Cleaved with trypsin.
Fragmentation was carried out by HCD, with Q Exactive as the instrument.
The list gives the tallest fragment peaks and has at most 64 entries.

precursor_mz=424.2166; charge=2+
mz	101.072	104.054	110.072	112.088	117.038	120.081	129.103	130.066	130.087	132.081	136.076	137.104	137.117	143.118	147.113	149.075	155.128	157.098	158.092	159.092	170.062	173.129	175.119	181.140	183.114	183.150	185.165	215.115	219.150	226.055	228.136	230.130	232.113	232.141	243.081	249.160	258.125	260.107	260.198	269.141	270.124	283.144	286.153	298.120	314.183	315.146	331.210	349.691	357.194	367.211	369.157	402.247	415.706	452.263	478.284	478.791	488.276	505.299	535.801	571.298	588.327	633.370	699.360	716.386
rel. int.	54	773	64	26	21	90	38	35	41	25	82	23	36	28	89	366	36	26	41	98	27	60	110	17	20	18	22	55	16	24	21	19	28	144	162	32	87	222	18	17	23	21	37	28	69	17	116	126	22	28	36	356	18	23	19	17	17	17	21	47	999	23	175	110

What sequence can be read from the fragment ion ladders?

The precursor sits at m/z 424.2166 with charge 2+, so the neutral mass is 846.419 Da.

y ladder from the C-terminus, baseline water + proton = 19.018:
y1 175.119: +156.101 = R
y2 232.141: +57.022 = G
y3 331.210: +99.069 = V
y4 402.247: +71.037 = A
y5 588.327: +186.080 = W
y6 716.386: +128.059 = Q
Step from the last y ion to MH+: 131.04 = M

Match = MQWAVGR, mass (calc.) = 846.417 Da.

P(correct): 99%
Fragment matches: 175.119 -> y1; 232.141 -> y2; 331.210 -> y3; 402.247 -> y4; 588.327 -> y5; 716.386 -> y6; 260.107 -> b2; 158.092 -> y1-17; 215.115 -> y2-17; 314.183 -> y3-17; 571.298 -> y5-17; 286.153 -> y5-17^2+; 699.360 -> y6-17; 243.081 -> b2-17; 232.113 -> a2; 415.706 -> precursor-17^2+; 129.103 -> internal VG-28; 157.098 -> internal VG; 228.136 -> internal AVG; 230.130 -> internal WA-28; 258.125 -> internal WA; 315.146 -> internal QW; 357.194 -> internal WAV; 101.072 -> imm. Q; 104.054 -> imm. M; 112.088 -> imm. R-17; 159.092 -> imm. W